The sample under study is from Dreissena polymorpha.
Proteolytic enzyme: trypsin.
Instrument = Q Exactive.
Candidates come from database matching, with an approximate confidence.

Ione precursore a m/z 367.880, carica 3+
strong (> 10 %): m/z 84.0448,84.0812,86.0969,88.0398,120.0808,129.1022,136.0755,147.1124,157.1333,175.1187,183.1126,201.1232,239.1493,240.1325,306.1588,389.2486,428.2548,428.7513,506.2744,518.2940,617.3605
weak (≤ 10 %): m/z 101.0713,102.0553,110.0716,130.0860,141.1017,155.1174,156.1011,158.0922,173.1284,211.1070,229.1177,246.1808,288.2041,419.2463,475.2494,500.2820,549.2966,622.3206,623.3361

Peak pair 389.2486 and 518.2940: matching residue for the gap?
The spacing of 129.0454 matches glutamate (E), whose residue mass is 129.0426.

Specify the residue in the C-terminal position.
R, arginine.

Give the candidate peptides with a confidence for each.
DLQKVETIR
Certainty: 0.99
Next best: none close

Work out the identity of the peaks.
175.1187: y1
288.2041: y2
389.2486: y3
518.2940: y4
617.3605: y5
229.1177: b2
158.0922: y1-17
500.2820: y4-18
428.2548: y7-18^2+
428.7513: y7-17^2+
211.1070: b2-18
88.0398: a1
201.1232: a2
84.0448: E-18 immonium
84.0812: K-17 immonium
86.0969: L/I immonium
101.0713: Q immonium
102.0553: E immonium

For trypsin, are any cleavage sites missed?
Yes; the enzyme missed 1, after K4.

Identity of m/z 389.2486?
The peak at m/z 389.2486 comes from y3, that is, the last 3 residues (TIR), charge 1+.

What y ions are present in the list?
y1, y2, y3, y4 and y5.

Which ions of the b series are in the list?
b2.